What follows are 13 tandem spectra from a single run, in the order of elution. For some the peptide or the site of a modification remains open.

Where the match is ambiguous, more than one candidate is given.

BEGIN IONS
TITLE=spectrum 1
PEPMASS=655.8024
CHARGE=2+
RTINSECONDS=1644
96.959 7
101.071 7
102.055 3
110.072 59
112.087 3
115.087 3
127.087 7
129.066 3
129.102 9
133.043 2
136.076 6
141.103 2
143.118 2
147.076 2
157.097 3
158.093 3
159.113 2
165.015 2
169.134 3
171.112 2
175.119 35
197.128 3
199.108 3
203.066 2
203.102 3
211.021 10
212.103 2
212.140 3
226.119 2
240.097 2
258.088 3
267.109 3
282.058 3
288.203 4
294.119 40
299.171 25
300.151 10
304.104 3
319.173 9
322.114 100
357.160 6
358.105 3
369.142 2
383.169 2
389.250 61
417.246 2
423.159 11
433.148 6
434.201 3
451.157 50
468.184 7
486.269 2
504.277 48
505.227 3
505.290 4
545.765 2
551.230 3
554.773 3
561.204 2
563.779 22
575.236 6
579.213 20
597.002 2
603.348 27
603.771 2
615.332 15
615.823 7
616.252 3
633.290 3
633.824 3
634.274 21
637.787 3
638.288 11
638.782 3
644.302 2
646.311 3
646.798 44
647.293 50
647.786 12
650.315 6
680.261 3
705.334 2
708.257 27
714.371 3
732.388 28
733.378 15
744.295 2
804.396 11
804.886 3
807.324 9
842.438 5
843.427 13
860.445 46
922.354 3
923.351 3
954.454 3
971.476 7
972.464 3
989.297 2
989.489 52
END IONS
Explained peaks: 102.055 [E immonium]; 110.072 [H immonium]; 112.087 [R-NH3 immonium]; 158.093 [y1-NH3+]; 175.119 [y1+]; 267.109 [internal-HE]; 288.203 [y2+]; 294.119 [a3+]; 304.104 [b3-H2O+]; 322.114 [b3+]; 389.250 [y3+]; 423.159 [a4+]; 433.148 [b4-H2O+]; 451.157 [b4+]; 486.269 [y4-NH3+]; 554.773 [y9-H2O++]; 563.779 [y9++]; 603.771 [y10-NH3++]; 646.798 [precursor-H2O++]; 647.293 [precursor-NH3++]; 714.371 [y6-NH3+]; 842.438 [y7-H2O+]; 843.427 [y7-NH3+]; 860.445 [y7+]; 922.354 [b8+]; 923.351 [b8+ isotope]; 971.476 [y8-H2O+]; 972.464 [y8-NH3+]; 989.489 [y8+]
Best match: SN(-nh3)HEEEVNTLR
ID confidence: favoured, 75%
Next best: another sequence or form [outside chance, 25%]

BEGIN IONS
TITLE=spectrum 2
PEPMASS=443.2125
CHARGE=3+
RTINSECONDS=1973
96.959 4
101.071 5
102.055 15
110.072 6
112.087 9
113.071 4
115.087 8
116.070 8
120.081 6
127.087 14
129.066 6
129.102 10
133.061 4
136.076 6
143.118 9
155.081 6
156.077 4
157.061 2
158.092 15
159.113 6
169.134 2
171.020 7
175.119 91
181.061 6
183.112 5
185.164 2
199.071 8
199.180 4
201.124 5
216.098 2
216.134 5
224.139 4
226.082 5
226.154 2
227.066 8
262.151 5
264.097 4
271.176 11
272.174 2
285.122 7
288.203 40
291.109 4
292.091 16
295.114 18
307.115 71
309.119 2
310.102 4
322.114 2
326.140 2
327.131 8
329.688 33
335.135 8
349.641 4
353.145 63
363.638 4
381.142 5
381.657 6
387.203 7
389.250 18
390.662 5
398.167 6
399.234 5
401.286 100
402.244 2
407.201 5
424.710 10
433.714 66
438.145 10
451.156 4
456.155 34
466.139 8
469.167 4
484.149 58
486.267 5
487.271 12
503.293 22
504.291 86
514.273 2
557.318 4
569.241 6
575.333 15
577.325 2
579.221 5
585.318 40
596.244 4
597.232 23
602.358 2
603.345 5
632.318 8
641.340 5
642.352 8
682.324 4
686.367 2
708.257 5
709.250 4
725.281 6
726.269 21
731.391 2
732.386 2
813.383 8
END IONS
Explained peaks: 102.055 [E immonium]; 110.072 [H immonium]; 112.087 [R-NH3 immonium]; 158.092 [y1-NH3+]; 175.119 [y1+]; 226.082 [b4-NH3++]; 271.176 [y2-NH3+]; 288.203 [y2+]; 322.114 [b3-NH3+]; 363.638 [b6++]; 389.250 [y3+]; 451.156 [b4-NH3+]; 486.267 [y4-NH3+]; 503.293 [y4+]; 602.358 [y5+]; 708.257 [b6-H2O+]; 726.269 [b6+]
Best match: SNHEEEVNTLR
ID confidence: uncertain, 45%
Next best: SN(deam)HEQEVNTLR [uncertain, 40%]

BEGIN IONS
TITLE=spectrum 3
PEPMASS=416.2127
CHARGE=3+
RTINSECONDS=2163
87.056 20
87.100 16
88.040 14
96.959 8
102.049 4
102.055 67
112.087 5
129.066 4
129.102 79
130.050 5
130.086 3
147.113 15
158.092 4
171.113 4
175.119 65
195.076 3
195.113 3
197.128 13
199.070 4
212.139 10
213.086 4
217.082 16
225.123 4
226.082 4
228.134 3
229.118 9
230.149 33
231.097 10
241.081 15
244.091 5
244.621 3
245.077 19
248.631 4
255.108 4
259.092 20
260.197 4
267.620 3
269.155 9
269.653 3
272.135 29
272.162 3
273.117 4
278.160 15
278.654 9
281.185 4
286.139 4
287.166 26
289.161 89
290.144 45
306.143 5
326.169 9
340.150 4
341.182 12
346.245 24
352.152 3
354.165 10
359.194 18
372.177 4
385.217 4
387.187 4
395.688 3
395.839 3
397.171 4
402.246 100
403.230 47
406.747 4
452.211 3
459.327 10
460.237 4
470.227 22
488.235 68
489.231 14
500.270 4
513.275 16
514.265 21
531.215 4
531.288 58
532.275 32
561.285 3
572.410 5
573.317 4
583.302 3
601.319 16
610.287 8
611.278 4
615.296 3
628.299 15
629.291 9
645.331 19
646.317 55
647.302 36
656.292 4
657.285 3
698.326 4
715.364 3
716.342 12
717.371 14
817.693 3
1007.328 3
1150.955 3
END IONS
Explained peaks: 87.056 [N immonium]; 102.055 [E immonium]; 112.087 [R-NH3 immonium]; 158.092 [y1-NH3+]; 175.119 [y1+]; 212.139 [b2-H2O+]; 217.082 [internal-N(deam)E-CO]; 228.134 [internal-LN]; 229.118 [internal-IN(deam)]; 230.149 [b2+]; 231.097 [internal-EE-CO]; 241.081 [internal-EE-H2O]; 244.621 [b4++]; 245.077 [internal-N(deam)E]; 259.092 [internal-EE]; 272.135 [y2-NH3+]; 289.161 [y2+]; 341.182 [b3-H2O+]; 354.165 [internal-EEI-H2O]; 359.194 [b3+]; 372.177 [internal-EEI]; 385.217 [y3-NH3+]; 387.187 [internal-KEE]; 402.246 [y3+]; 460.237 [a4+]; 470.227 [b4-H2O+]; 488.235 [b4+]; 500.270 [internal-KEEI]; 513.275 [y4-H2O+]; 514.265 [y4-NH3+]; 531.288 [y4+]; 583.302 [b5-H2O+]; 601.319 [b5+]; 628.299 [y5-H2O+]; 629.291 [y5-NH3+]; 646.317 [y5+]; 716.342 [b6+]
Best match: TKEEIN(deam)ELNR
ID confidence: favoured, 80%
Next best: TKEEINELN(deam)R [outside chance, 5%]

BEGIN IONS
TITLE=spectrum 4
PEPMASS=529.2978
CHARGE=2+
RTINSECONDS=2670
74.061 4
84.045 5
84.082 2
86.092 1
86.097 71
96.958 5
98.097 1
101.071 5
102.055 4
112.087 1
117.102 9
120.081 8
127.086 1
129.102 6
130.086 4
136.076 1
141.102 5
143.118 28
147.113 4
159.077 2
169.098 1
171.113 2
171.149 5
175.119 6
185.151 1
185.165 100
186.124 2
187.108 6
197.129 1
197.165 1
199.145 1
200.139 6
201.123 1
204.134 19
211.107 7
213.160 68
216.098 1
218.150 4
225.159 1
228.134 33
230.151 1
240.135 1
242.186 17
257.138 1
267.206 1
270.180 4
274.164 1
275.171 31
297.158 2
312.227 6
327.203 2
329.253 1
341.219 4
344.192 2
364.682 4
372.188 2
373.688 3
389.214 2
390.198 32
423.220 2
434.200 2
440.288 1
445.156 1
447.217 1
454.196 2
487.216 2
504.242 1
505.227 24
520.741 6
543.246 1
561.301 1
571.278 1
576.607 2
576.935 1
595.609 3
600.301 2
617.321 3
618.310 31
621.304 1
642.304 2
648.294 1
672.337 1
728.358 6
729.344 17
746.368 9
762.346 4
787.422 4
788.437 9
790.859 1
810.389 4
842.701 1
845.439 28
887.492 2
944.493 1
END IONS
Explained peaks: 84.045 [E-H2O immonium]; 86.097 [L/I immonium]; 102.055 [E immonium]; 171.149 [internal-VV-CO]; 185.165 [a2+]; 186.124 [y1-H2O+]; 187.108 [y1-NH3+]; 199.145 [internal-VV]; 204.134 [y1+]; 213.160 [b2+]; 275.171 [y2+]; 312.227 [b3+]; 364.682 [y6-H2O++]; 372.188 [y3-NH3+]; 373.688 [y6++]; 389.214 [y3+]; 423.220 [y7++]; 487.216 [y4-NH3+]; 504.242 [y4+]; 600.301 [y5-NH3+]; 617.321 [y5+]; 728.358 [y6-H2O+]; 729.344 [y6-NH3+]; 746.368 [y6+]; 845.439 [y7+]; 944.493 [y8+]
Best match: LVVEIDNAK(cam)
ID confidence: uncertain, 45%
Next best: another sequence or form [uncertain, 55%]

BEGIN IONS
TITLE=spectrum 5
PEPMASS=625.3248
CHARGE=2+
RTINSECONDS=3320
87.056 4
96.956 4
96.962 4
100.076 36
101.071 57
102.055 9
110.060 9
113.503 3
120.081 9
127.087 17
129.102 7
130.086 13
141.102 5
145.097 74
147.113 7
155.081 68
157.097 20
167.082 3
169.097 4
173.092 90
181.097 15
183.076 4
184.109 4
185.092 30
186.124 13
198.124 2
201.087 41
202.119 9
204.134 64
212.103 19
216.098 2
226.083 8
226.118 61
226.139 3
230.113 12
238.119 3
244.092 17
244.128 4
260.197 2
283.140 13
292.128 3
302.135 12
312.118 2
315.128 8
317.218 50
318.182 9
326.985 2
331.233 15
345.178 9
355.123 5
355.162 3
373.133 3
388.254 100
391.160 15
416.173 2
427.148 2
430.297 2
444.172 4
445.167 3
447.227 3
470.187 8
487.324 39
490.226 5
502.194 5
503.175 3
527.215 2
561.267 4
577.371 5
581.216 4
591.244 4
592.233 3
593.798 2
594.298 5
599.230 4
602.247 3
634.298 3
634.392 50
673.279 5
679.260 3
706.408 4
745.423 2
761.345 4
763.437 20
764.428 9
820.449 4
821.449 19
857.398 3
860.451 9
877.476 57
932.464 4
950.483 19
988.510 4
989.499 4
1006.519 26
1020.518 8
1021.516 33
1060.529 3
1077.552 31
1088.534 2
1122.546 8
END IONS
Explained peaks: 87.056 [N immonium]; 102.055 [E immonium]; 120.081 [F immonium]; 145.097 [a2+]; 155.081 [b2-H2O+]; 173.092 [b2+]; 183.076 [internal-AE-H2O]; 186.124 [y1-H2O+]; 201.087 [internal-AE]; 204.134 [y1+]; 216.098 [internal-EN-CO]; 226.083 [internal-EN-H2O]; 226.118 [b3-H2O+]; 244.092 [internal-EN]; 244.128 [b3+]; 315.128 [internal-AEN]; 317.218 [y2+]; 318.182 [internal-FVA]; 355.123 [internal-ENE-H2O]; 355.162 [b4-H2O+]; 373.133 [internal-ENE]; 388.254 [y3+]; 391.160 [internal-NEF]; 444.172 [internal-AENE]; 470.187 [b5-NH3+]; 487.324 [y4+]; 490.226 [internal-NEFV]; 599.230 [b6-NH3+]; 634.392 [y5+]; 745.423 [y6-H2O+]; 763.437 [y6+]; 860.451 [y7-NH3+]; 877.476 [y7+]; 988.510 [y8-H2O+]; 989.499 [y8-NH3+]; 1006.519 [y8+]; 1060.529 [y9-NH3+]; 1077.552 [y9+]
Best match: TAAENEFVALK(cam)
ID confidence: outside chance, 25%
Next best: TAAENE(cam)FVALK [outside chance, 10%]; another sequence or form [favoured, 65%]

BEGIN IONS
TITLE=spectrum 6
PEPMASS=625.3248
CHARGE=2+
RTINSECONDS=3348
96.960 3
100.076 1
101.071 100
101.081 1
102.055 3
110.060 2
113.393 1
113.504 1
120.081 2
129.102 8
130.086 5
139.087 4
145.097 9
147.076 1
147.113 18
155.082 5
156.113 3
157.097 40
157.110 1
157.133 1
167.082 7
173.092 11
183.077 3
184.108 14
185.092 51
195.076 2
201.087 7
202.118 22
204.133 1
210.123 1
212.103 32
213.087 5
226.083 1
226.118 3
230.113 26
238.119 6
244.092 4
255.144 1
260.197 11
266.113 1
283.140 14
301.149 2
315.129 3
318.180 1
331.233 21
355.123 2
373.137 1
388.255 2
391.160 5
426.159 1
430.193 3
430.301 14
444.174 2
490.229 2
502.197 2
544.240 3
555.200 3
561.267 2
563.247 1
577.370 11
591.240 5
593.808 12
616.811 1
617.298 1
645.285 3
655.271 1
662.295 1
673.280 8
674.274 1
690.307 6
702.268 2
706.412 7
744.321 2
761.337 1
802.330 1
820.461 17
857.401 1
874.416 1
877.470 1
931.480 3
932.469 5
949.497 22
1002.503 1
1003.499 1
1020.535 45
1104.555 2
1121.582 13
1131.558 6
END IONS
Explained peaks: 101.071 [a1+]; 102.055 [E immonium]; 120.081 [F immonium]; 129.102 [y1-H2O+]; 130.086 [y1-NH3+]; 145.097 [internal-TA-CO]; 147.113 [y1+]; 155.082 [internal-TA-H2O]; 173.092 [internal-TA]; 183.077 [internal-AE-H2O]; 201.087 [internal-AE]; 202.118 [a2+]; 212.103 [b2-H2O+]; 226.083 [internal-EN-H2O]; 230.113 [b2+]; 244.092 [internal-EN]; 260.197 [y2+]; 283.140 [b3-H2O+]; 301.149 [b3+]; 315.129 [internal-AEN]; 318.180 [internal-FVA]; 331.233 [y3+]; 355.123 [internal-ENE-H2O]; 373.137 [internal-ENE]; 391.160 [internal-NEF]; 430.193 [b4+]; 430.301 [y4+]; 444.174 [internal-AENE]; 490.229 [internal-NEFV]; 544.240 [b5+]; 577.370 [y5+]; 616.811 [precursor-NH3++]; 645.285 [a6+]; 655.271 [b6-H2O+]; 673.280 [b6+]; 706.412 [y6+]; 802.330 [b7-H2O+]; 820.461 [y7+]; 931.480 [y8-H2O+]; 932.469 [y8-NH3+]; 949.497 [y8+]; 1003.499 [y9-NH3+]; 1020.535 [y9+]; 1104.555 [y10-NH3+]; 1121.582 [y10+]
Best match: (cam)-ATAENEFVALK
ID confidence: probable, 85%
Next best: another sequence or form [outside chance, 15%]

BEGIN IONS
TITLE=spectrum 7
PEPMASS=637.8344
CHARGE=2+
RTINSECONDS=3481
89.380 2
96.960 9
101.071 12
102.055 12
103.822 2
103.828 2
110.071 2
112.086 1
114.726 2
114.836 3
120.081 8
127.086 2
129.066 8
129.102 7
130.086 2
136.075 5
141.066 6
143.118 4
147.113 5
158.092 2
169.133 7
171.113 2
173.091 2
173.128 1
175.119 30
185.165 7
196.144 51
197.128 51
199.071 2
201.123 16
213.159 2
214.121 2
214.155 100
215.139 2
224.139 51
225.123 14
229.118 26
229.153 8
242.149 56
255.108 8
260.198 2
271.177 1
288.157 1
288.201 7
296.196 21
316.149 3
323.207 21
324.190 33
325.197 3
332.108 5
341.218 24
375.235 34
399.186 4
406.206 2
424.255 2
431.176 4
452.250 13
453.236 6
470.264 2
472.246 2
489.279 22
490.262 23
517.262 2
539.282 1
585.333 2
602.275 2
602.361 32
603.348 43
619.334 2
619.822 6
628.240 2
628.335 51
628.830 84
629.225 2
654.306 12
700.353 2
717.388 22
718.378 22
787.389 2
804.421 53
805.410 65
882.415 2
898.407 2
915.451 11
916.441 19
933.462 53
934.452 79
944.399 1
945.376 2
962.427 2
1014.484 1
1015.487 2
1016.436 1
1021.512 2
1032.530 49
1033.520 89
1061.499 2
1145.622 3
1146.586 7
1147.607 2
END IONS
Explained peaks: 101.071 [a1+]; 102.055 [E immonium]; 112.086 [R-NH3 immonium]; 158.092 [y1-NH3+]; 173.128 [internal-SL-CO]; 175.119 [y1+]; 185.165 [internal-LV-CO]; 201.123 [internal-SL]; 213.159 [internal-LV]; 214.155 [a2+]; 224.139 [b2-H2O+]; 225.123 [b2-NH3+]; 229.118 [internal-VE]; 242.149 [b2+]; 271.177 [y2-NH3+]; 288.201 [y2+]; 316.149 [internal-VES]; 323.207 [b3-H2O+]; 324.190 [b3-NH3+]; 332.108 [internal-ESD]; 341.218 [b3+]; 375.235 [y3+]; 431.176 [internal-VESD]; 452.250 [b4-H2O+]; 453.236 [b4-NH3+]; 470.264 [b4+]; 472.246 [y4-H2O+]; 490.262 [y4+]; 517.262 [y9++]; 539.282 [b5-H2O+]; 585.333 [y5-H2O+]; 603.348 [y5+]; 628.830 [precursor-H2O++]; 654.306 [b6-H2O+]; 700.353 [y6-H2O+]; 718.378 [y6+]; 787.389 [y7-H2O+]; 805.410 [y7+]; 882.415 [b8-H2O+]; 916.441 [y8-H2O+]; 934.452 [y8+]; 1015.487 [y9-H2O+]; 1033.520 [y9+]; 1146.586 [y10+]
Best match: QLVESDIN(deam)SLR
ID confidence: favoured, 80%
Next best: QLVESDINSLR with an M+1 precursor [outside chance, 15%]

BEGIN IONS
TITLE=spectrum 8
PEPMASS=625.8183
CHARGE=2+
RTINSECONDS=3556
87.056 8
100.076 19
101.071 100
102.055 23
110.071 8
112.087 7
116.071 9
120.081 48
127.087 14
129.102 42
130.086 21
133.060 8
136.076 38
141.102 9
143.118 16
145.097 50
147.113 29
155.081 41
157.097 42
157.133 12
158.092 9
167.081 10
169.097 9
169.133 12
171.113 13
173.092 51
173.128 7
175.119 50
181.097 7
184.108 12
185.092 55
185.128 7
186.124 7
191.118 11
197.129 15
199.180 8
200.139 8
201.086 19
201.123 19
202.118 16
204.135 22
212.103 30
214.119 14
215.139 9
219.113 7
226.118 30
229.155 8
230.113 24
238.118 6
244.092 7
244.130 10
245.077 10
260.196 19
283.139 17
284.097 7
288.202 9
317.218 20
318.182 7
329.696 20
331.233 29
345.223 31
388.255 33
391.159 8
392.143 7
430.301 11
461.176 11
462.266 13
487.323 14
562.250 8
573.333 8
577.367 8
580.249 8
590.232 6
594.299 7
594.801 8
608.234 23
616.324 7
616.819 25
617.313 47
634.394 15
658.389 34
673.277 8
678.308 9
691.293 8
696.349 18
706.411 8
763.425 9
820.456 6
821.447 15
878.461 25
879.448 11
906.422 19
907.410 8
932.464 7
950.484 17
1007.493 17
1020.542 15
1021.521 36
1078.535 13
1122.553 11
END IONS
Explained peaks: 112.087 [R-NH3 immonium]; 120.081 [F immonium]; 158.092 [y1-NH3+]; 175.119 [y1+]; 226.118 [b2-H2O+]; 244.130 [b2+]; 283.139 [b3-H2O+]; 616.819 [precursor-H2O++]; 879.448 [y6+]; 932.464 [y7-H2O+]; 950.484 [y7+]; 1007.493 [y8+]
Best match: KDGAD(cam)FAKWR
ID confidence: uncertain, 50%
Next best: KDGADFAK(cam)WR [outside chance, 20%]; another sequence or form [outside chance, 30%]

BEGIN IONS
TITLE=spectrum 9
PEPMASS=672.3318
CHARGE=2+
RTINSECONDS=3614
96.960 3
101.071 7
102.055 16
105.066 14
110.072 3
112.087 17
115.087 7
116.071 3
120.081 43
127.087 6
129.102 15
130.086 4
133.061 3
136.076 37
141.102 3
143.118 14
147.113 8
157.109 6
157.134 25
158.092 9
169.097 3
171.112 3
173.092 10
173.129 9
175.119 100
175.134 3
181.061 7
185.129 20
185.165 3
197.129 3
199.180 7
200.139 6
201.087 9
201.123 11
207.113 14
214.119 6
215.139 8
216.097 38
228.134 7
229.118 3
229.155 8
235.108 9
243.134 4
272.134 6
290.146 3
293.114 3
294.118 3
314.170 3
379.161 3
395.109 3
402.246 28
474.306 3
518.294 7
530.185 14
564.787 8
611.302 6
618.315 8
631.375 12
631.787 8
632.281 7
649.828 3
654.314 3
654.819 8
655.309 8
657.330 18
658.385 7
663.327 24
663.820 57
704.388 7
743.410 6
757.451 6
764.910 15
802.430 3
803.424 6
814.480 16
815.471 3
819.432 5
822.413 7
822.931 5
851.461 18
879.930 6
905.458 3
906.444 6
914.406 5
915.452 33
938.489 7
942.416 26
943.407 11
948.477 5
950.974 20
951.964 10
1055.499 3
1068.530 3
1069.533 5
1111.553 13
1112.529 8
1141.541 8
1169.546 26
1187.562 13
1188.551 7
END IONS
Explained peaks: 101.071 [Q immonium]; 102.055 [E immonium]; 112.087 [R-NH3 immonium]; 136.076 [Y immonium]; 157.109 [y1-H2O+]; 158.092 [y1-NH3+]; 175.119 [y1+]; 216.097 [b2+]; 272.134 [y2-NH3+]; 379.161 [b3+]; 402.246 [y3+]; 530.185 [b4+]; 564.787 [y9++]; 663.327 [precursor-H2O++]; 663.820 [precursor-NH3++]; 814.480 [y7+]; 942.416 [b8+]; 948.477 [y8-NH3+]; 1055.499 [b9+]; 1169.546 [b10+]
Best match: SQYEALVEINR with a sodium ion in place of a proton (+21.982 Da); the site is not settled
ID confidence: probable, 90%
Next best: none

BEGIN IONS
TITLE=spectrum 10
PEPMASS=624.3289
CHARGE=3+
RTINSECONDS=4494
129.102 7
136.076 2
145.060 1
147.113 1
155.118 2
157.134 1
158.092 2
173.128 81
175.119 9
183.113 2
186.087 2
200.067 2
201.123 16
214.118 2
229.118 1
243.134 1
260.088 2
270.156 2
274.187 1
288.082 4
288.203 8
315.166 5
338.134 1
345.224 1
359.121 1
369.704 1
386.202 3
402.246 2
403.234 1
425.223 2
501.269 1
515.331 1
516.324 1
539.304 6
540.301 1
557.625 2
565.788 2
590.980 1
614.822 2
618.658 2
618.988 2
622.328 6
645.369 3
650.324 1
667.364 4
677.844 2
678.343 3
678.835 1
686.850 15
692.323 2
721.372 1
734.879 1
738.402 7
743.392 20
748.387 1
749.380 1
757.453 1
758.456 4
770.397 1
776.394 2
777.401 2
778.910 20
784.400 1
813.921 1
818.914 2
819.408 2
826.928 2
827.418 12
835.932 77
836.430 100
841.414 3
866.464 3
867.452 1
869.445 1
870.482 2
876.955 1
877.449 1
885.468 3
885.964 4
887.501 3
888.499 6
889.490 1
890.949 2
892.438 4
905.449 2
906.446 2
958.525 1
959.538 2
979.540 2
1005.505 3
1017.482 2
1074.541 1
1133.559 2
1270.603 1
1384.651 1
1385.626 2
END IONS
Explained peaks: 158.092 [y1-NH3+]; 173.128 [a2+]; 175.119 [y1+]; 183.113 [b2-H2O+]; 186.087 [internal-NA]; 201.123 [b2+]; 214.118 [internal-VN]; 243.134 [internal-LE]; 270.156 [y4++]; 288.203 [y2+]; 315.166 [b3+]; 369.704 [y6++]; 386.202 [b4+]; 402.246 [y3+]; 425.223 [y7-NH3++]; 539.304 [y4+]; 557.625 [y14+++]; 565.788 [y9++]; 618.658 [precursor-NH3+++]; 618.988 [precursor-NH3+++ isotope]; 622.328 [y10++]; 667.364 [y5+]; 677.844 [y11-H2O++]; 678.343 [y11-NH3++]; 686.850 [y11++]; 721.372 [y6-NH3+]; 734.879 [y12-NH3++]; 738.402 [y6+]; 743.392 [y12++]; 770.397 [y13-NH3++]; 778.910 [y13++]; 826.928 [y14-H2O++]; 827.418 [y14-NH3++]; 835.932 [y14++]; 836.430 [y14++ isotope]; 866.464 [y7+]; 876.955 [y15-NH3++]; 877.449 [y15-NH3++ isotope]; 885.468 [y15++]; 885.964 [y15++ isotope]; 892.438 [b8+]; 979.540 [y8+]
Best match: TVNALEIELQAQHNLR with a sodium ion in place of a proton (+21.982 Da) (unlocalised)
ID confidence: probable, 90%
Next best: none

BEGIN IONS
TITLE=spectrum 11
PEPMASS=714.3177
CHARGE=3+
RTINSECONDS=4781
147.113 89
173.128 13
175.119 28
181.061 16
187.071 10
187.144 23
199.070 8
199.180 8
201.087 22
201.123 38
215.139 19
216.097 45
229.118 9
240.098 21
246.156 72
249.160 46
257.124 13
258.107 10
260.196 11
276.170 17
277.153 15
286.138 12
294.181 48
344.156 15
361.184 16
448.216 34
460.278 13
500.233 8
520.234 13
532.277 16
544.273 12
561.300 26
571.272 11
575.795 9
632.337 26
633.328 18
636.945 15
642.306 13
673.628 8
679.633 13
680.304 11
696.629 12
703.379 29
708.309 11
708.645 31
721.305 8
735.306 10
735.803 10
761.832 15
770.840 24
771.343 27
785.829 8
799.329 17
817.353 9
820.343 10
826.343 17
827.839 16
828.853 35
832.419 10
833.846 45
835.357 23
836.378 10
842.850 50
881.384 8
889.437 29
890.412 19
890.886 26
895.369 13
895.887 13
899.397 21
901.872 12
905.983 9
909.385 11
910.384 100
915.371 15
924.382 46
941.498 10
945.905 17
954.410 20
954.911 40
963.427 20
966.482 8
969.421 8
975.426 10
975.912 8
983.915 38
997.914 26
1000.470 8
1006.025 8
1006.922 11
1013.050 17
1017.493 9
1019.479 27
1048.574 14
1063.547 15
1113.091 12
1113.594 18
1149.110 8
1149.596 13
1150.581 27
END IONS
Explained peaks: 147.113 [y1+]; 199.070 [b2-NH3+]; 216.097 [b2+]; 276.170 [y2-H2O+]; 277.153 [y2-NH3+]; 294.181 [y2+]; 344.156 [b3+]; 544.273 [y4+]; 708.309 [precursor-H2O+++]; 708.645 [precursor-NH3+++]; 890.886 [y14-NH3++]; 899.397 [y14++]; 954.911 [y15-NH3++]; 963.427 [y15++]; 1019.479 [y8+]
Best match: SQQQEPLLC(cam)PSYQSYFK, carrying a potassium ion in place of a proton (+37.956 Da) at an undetermined site
ID confidence: uncertain, 40%
Next best: another sequence or form [uncertain, 60%]

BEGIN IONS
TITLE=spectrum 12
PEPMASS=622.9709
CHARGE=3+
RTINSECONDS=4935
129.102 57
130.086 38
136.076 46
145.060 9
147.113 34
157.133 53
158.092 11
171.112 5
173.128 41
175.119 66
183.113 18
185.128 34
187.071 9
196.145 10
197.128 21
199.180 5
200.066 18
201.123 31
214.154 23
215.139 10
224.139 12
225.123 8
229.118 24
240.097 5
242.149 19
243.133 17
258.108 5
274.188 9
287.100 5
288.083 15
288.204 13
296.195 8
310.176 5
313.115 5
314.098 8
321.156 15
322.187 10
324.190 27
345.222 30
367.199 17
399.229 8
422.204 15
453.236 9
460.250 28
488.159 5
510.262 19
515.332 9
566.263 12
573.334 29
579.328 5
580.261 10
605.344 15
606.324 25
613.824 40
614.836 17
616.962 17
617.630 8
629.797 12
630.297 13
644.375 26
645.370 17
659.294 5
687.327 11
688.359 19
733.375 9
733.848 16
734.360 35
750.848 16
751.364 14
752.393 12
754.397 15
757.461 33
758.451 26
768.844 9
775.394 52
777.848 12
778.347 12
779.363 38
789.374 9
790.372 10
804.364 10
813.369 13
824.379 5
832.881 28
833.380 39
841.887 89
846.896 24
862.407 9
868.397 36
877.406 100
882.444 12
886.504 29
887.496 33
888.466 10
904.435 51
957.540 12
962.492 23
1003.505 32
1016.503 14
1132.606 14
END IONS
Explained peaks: 129.102 [y1-H2O+]; 130.086 [y1-NH3+]; 136.076 [Y immonium]; 147.113 [y1+]; 157.133 [a2+]; 185.128 [b2+]; 310.176 [y2+]; 367.199 [y3+]; 580.261 [b10++]; 616.962 [precursor-H2O+++]; 629.797 [b11++]; 630.297 [b11++ isotope]; 733.848 [y12++]; 750.848 [b13++]; 779.363 [b14++]; 789.374 [y13-H2O++]; 832.881 [y14-H2O++]; 833.380 [y14-NH3++]; 841.887 [y14++]; 868.397 [y15-H2O++]; 877.406 [y15++]
Best match: LASELNHVQEVLEGYK with a potassium ion in place of a proton (+37.956 Da); the site is not settled
ID confidence: probable, 90%
Next best: none

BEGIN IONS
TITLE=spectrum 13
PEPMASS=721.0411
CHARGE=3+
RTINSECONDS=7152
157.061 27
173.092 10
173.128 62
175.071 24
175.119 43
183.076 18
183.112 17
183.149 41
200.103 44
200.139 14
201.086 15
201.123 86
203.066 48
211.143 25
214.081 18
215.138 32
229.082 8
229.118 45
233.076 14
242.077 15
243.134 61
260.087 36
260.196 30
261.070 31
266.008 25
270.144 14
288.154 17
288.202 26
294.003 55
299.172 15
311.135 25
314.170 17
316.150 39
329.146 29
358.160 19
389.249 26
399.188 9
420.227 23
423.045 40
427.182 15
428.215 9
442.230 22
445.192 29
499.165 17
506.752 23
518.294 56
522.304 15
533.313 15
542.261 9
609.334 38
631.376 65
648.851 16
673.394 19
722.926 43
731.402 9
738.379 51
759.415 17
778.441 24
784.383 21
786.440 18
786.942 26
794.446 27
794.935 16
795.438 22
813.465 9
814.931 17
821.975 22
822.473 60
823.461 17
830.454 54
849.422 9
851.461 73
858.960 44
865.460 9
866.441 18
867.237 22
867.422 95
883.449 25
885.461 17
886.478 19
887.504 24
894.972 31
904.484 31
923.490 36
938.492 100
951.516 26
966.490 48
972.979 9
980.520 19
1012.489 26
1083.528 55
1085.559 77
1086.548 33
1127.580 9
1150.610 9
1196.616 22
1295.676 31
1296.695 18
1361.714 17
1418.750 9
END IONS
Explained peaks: 175.071 [a2+]; 203.066 [b2+]; 260.196 [y2+]; 288.154 [a3+]; 316.150 [b3+]; 420.227 [y3+]; 427.182 [b4-H2O+]; 445.192 [b4+]; 533.313 [y4+]; 759.415 [y12++]; 814.931 [y13-NH3++]; 858.960 [y14++]; 886.478 [y7-H2O+]; 904.484 [y7+]; 923.490 [y15++]; 1418.750 [y11+]
Best match: SDLEAQVESLK(cam)EELLC(cam)LK
ID confidence: outside chance, 15%
Next best: SDLEAQVE(cam)SLKEELLC(cam)LK [outside chance, 10%]; SDLEAQVE(cam)SLKEELIC(cam)LK [outside chance, 10%]; another sequence or form [favoured, 65%]

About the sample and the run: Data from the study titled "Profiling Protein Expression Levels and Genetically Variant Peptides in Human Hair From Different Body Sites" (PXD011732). Origin (species): Homo sapiens. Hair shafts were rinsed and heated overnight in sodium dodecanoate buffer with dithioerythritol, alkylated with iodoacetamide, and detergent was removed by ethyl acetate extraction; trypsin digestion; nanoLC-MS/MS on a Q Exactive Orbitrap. The proteins were cleaved with trypsin. For these measurements the instrument was Q Exactive and fragmentation was done by HCD.